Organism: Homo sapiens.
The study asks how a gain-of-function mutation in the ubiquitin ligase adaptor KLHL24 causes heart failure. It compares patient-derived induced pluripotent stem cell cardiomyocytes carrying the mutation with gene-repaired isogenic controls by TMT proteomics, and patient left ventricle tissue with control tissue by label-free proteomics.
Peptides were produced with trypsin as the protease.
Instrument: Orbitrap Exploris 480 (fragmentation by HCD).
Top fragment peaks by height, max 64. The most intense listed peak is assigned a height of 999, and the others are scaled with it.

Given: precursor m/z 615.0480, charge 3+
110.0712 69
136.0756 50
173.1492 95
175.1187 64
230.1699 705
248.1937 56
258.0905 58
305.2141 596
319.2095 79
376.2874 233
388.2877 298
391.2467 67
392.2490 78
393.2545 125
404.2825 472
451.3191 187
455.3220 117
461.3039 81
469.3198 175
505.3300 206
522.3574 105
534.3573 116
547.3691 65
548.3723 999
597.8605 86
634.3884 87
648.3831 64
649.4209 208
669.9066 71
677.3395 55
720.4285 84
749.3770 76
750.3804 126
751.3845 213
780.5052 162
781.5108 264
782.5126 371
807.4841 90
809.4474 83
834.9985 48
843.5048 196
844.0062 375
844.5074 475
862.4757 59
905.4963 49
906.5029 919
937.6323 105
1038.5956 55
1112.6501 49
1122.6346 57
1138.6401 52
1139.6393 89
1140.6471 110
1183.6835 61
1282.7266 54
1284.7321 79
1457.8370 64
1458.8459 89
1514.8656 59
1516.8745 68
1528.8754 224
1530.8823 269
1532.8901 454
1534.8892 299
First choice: (tmtpro)-VTK(tmtpro)PC(cam)TPK(tmtpro) (confidence 0.99)
Molecular formula: C64[13C]21H146N14[15N]6O21S; Calculated monoisotopic mass: 1842.1219 Da; Precursor mass error: +0.2 ppm; Matched intensity: 39%; Bond coverage: 7 of 7; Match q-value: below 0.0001; Organism: Homo sapiens
Labelled peaks: 305.2141 (tag ion); 376.2874 (a(1)); 404.2825 (b(1)); 451.3191 (y(1)); 469.3198 (b(3)^2+); 505.3300 (b(2)); 548.3723 (y(2)); 597.8605 (b(5)^2+); 648.3831 (b(6)^2+); 649.4209 (y(3)); 669.9066 (y(6)^2+); 720.4285 (y(7)^2+); 809.4474 (y(4)); 906.5029 (y(5)); 937.6323 (b(3))